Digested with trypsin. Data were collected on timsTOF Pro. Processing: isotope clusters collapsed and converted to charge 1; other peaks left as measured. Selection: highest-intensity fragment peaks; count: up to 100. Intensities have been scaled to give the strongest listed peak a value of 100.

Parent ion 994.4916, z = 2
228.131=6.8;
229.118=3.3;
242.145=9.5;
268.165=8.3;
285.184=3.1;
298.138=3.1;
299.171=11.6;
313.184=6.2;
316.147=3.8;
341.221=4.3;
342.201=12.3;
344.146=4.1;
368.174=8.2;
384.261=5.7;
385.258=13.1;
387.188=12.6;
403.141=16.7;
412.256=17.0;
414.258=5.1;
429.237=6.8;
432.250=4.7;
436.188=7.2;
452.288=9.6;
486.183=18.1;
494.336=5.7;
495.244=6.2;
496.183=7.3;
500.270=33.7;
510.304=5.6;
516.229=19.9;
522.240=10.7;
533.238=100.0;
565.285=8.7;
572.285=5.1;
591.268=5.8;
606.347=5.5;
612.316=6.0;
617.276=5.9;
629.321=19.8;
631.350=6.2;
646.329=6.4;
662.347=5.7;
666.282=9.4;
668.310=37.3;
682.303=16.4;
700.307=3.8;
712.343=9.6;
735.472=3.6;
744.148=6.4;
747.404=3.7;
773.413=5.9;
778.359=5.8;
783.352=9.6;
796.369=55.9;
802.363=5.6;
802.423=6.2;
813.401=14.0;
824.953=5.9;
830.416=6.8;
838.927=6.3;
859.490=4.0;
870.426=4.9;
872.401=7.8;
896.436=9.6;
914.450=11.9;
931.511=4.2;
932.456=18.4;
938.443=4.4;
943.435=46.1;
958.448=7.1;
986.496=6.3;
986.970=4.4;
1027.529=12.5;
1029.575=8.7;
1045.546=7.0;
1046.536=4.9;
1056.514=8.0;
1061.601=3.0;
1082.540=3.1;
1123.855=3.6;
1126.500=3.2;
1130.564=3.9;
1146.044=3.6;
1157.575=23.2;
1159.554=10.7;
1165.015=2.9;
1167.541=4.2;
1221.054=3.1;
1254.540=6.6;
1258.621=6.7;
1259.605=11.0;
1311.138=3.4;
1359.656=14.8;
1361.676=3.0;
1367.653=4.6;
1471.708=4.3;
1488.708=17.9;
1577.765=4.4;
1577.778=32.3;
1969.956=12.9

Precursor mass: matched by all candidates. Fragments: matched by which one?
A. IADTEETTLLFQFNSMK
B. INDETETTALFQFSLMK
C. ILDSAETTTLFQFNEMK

ILDSAETTTLFQFNEMK, listed as C. In terms of matched b and y ions, the counts are 0 for A, 1 for B and 14 for C.

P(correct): 0.99
Labelled peaks: 668.310 is y5 | 796.369 is y6 | 943.435 is y7 | 1056.514 is y8 | 1157.575 is y9 | 1258.621 is y10 | 1359.656 is y11 | 1488.708 is y12 | 342.201 is b3 | 429.237 is b4 | 500.270 is b5 | 629.321 is b6 | 932.456 is b9 | 1045.546 is b10 | 778.359 is y6-H2O | 872.401 is y15-H2O++ | 712.343 is b7-H2O | 813.401 is b8-H2O | 914.450 is b9-H2O | 1027.529 is b10-H2O | 387.188 is internal-LDSA